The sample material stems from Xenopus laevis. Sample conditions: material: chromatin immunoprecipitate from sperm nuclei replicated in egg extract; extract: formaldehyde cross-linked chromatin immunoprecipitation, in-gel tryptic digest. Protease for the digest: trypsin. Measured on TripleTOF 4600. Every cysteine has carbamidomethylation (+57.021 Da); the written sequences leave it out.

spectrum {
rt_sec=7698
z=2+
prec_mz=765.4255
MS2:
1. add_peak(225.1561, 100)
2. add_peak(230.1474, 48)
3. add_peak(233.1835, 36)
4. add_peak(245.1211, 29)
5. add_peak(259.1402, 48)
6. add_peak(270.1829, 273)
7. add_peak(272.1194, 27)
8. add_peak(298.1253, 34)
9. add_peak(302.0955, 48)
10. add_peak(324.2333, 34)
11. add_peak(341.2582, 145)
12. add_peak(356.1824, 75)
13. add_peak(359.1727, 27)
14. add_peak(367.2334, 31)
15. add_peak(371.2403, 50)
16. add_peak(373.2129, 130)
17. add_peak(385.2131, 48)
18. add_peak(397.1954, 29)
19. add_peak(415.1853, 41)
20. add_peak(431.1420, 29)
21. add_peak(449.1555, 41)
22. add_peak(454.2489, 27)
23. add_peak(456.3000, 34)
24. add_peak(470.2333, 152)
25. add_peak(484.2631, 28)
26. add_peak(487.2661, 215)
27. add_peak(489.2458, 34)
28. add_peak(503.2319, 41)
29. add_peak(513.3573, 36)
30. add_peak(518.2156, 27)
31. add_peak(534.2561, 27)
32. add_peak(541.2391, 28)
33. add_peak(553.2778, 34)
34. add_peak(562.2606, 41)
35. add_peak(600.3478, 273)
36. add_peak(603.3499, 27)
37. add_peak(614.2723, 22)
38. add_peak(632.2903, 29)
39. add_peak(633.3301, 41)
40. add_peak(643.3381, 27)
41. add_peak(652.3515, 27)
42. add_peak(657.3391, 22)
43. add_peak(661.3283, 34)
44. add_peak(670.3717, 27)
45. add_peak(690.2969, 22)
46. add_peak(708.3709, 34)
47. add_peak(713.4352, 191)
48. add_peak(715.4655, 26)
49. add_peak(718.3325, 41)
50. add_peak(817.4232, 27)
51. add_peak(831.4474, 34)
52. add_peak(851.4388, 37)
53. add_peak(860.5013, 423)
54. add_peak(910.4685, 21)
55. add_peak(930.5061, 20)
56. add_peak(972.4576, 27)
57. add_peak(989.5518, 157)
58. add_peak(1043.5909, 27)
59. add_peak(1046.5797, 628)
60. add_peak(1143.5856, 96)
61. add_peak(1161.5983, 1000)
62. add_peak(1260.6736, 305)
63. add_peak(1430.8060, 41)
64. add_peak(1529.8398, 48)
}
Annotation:
373.21	y_3
487.27	y_4
600.35	y_5
713.44	y_6
860.50	y_7
989.55	y_8
1046.58	y_9
1161.60	y_10
1260.67	y_11
270.18	b_3
817.42	b_8
930.51	b_9
1043.59	b_10
259.14	y_2-NH3
470.23	y_4-NH3
1143.59	y_10-H2O
1529.84	prec
385.21	int. GLVD
Top candidate: VGLVDGEFIINPTR
Probability correct: 99%
PTMs: none | Precursor mass error: +7.5 ppm | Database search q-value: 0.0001 | Organism: Xenopus laevis